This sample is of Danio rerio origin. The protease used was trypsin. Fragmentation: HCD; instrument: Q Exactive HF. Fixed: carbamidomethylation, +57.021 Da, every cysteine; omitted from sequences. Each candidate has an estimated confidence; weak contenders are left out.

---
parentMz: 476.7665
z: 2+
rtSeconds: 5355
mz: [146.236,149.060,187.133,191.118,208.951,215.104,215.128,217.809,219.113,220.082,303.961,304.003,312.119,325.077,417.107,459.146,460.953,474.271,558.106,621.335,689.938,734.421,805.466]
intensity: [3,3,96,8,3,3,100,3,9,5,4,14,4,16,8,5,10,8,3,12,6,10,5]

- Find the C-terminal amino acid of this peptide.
  R = arginine.

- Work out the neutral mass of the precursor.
  951.518 Da, which is the difference m/z − 1.00728 multiplied by 2.

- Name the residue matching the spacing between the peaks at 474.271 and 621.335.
  The gap comes to 147.064. The residue that fits is phenylalanine (F), residue mass 147.068.

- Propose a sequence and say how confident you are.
  FALFEIGR
Probability correct: 99%
Next best: -

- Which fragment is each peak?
  a2 = 191.118 | b2 = 219.113 | y4 = 474.271 | y5 = 621.335 | y6 = 734.421 | y7 = 805.466

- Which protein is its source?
  Alpha-2-HS-glycoprotein 2 (ahsg2, A5WWI5), residues 207 to 214.

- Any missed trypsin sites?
  Count: 0.

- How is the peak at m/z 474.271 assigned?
  Peak m/z 474.271 -> y4: the last 4 residues (EIGR), charge 1+.

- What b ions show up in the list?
  b2.